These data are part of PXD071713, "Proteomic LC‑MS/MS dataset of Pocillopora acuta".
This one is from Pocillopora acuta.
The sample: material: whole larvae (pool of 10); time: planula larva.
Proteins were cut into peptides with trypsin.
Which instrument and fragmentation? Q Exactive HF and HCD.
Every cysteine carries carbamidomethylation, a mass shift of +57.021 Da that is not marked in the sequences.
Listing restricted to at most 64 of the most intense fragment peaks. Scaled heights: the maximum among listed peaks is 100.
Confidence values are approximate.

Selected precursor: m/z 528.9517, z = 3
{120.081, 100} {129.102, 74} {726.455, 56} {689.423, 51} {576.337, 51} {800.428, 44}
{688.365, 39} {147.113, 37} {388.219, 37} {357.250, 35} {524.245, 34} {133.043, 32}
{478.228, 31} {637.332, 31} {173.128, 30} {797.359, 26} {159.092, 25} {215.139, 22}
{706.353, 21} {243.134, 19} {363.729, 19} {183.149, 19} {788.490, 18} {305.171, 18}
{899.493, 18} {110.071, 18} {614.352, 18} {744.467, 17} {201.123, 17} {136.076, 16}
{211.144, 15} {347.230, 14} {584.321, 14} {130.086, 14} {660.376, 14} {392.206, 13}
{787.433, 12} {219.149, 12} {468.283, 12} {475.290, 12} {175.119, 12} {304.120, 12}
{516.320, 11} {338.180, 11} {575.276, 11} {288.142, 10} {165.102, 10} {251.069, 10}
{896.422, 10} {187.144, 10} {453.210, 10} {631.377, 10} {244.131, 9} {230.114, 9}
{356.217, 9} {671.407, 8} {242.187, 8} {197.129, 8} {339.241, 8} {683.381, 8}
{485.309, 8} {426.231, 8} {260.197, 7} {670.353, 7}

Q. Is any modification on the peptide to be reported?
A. No, none.

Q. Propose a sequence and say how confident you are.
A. SLHDALCVLTQTVK, probability 0.99

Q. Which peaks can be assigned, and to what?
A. 147.113 [y1 +K] | 347.230 [y3 +TV] | 475.290 [y4 +Q] | 576.337 [y5 +T] | 689.423 [y6 +L] | 788.490 [y7 +V] | 201.123 [b2 +SL] | 338.180 [b3 +H] | 453.210 [b4 +D] | 524.245 [b5 +A] | 637.332 [b6 +L] | 797.359 [b7 +C] | 896.422 [b8 +V] | 129.102 [y1-H2O] | 130.086 [y1-NH3] | 671.407 [y6-H2O] | 173.128 [a2] | 110.071 [imm(H)] | 133.043 [imm(C(cam))]

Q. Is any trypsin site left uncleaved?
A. Zero missed sites.

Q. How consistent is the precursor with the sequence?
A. Since the calculated m/z is 528.9520, the error works out to -0.5 ppm.

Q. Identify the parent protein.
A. T-complex protein 1 subunit beta (pdam_00014615, A0A3M6UZI5, Pocillopora damicornis), residues 387 to 400; number of other genes with the same peptide: 1.

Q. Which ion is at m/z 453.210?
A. The identity of the m/z 453.210 peak is b4: the first 4 residues (SLHD), charge 1+.